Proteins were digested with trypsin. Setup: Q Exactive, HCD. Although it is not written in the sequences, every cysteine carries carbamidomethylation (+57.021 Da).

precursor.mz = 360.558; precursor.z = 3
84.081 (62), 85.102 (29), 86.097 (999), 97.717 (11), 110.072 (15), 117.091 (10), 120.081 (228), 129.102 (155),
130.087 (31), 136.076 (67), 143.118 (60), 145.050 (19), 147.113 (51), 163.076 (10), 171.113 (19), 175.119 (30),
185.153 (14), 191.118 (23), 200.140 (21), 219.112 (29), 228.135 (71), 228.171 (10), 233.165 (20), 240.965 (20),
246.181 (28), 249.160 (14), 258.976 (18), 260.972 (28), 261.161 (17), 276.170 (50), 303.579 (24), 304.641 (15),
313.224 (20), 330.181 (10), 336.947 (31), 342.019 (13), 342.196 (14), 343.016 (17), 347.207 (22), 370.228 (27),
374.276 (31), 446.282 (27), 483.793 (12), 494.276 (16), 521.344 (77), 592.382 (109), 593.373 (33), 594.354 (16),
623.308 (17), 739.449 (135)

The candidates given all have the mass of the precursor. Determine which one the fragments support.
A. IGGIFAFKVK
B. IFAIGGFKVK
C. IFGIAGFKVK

A, i.e. IGGIFAFKVK. b and y ions with a match: 10 for A, 6 for B and 6 for C.

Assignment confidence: 99%
Peaks accounted for:
y1	147.113
y2	246.181
y3	374.276
y4	521.344
y5	592.382
y6	739.449
y6²⁺	370.228
y9²⁺	483.793
b2	171.113
b3	228.135
y1-H2O	129.102
y1-NH3	130.087
y2-H2O	228.171
a2	143.118
a3	200.140
FA-CO internal	191.118
FA internal	219.112
IF-CO internal	233.165
IF internal	261.161
FK internal	276.170
AFK internal	347.207
FAFK internal	494.276
Imm-K-NH3	84.081
Imm-L/I	86.097
Imm-F	120.081